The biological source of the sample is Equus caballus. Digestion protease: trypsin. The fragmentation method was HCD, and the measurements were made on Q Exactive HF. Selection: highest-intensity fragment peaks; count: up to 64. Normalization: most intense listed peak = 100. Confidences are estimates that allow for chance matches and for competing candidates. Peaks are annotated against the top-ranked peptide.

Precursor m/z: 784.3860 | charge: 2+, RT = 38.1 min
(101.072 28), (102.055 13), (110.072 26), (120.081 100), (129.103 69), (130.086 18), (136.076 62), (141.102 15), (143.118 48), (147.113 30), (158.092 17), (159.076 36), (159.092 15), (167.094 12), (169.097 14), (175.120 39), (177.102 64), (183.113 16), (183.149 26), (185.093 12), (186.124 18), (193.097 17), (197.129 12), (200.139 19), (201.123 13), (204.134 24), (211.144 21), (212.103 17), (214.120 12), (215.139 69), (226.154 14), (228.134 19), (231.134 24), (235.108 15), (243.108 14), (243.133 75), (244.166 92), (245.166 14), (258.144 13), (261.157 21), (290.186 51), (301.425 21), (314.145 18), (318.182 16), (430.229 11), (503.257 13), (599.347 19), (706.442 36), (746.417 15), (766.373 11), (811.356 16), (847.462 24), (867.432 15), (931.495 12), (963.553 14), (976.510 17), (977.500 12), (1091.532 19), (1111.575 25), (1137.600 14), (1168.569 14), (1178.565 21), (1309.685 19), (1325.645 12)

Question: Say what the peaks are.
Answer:
  147.113 y1
  244.166 y2
  599.347 y6
  746.417 y7
  847.462 y8
  976.510 y9
  1091.532 y10
  1178.565 y11
  1325.645 y12
  243.133 b2
  129.103 y1-H2O
  130.086 y1-NH3
  226.154 y2-H2O
  215.139 a2
  243.108 internal GAN
  102.055 immonium E
  120.081 immonium F

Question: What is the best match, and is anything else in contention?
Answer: LEFSDETFGANIPK [0.99]

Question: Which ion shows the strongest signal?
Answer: m/z 120.081 is due to immonium F, that is, the immonium ion of phenylalanine.

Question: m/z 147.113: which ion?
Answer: Peak at m/z 147.113, assigned y1: the last residue (K), charge 1+.